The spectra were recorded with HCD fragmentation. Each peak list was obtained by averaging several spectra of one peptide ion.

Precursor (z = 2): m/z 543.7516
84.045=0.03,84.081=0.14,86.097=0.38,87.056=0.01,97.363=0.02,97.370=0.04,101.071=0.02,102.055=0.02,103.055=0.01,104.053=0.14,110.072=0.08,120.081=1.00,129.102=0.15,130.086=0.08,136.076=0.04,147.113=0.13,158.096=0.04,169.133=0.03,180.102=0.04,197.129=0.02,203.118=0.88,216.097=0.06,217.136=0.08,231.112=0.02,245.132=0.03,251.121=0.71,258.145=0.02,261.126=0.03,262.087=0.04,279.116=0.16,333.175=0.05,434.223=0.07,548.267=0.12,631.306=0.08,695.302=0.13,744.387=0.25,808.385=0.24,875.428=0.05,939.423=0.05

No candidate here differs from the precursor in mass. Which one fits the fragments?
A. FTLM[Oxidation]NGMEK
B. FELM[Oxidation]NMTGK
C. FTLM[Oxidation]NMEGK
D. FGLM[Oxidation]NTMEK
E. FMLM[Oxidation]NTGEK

E, i.e. FMLM[Oxidation]NTGEK.

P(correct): 99%
Identified fragments: imm(E-H2O) 84.045, imm(K-NH3) 84.081, imm(L/I) 86.097, imm(N) 87.056, imm(E) 102.055, imm(M) 104.053, imm(F) 120.081, y1-H2O 129.102, y1-NH3 130.086, y1 147.113, internal NT 216.097, internal ML-CO 217.136, internal ML 245.132, a2 251.121, y2-H2O 258.145, internal LM[Oxidation] 261.126, internal M[Oxidation]N 262.087, b2 279.116, y3 333.175, y4 434.223, y5 548.267, y6-CH4SO 631.306, y6 695.302, y7-CH4SO 744.387, y7 808.385, y8-CH4SO 875.428, y8 939.423